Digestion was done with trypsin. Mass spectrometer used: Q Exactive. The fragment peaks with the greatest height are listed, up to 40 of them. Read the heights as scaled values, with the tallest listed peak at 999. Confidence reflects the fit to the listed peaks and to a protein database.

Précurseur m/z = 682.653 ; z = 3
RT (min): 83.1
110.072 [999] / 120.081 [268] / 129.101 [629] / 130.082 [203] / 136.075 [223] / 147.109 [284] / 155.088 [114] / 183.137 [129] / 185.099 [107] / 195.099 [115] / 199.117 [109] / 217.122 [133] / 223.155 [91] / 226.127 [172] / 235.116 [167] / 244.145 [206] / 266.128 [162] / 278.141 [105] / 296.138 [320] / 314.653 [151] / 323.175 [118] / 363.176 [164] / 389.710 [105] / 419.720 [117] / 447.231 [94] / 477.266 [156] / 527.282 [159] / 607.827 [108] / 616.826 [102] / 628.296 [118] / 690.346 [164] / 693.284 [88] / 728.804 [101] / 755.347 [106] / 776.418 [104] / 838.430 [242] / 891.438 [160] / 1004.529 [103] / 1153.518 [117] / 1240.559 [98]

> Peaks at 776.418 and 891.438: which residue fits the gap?
Observed difference: 115.020. Matching residue: aspartate (D). Residue mass: 115.027.

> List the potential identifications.
TGHILM(ox)HSC(mmts)LDDAISSGVK, 99%

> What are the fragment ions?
{"y5": 477.266, "y8": 776.418, "y9": 891.438, "y10": 1004.529, "y11": 1153.518, "y12": 1240.559, "b3": 296.138, "b12 2+": 693.284, "b13 2+": 728.804, "y1-H2O": 129.101, "immonium H": 110.072}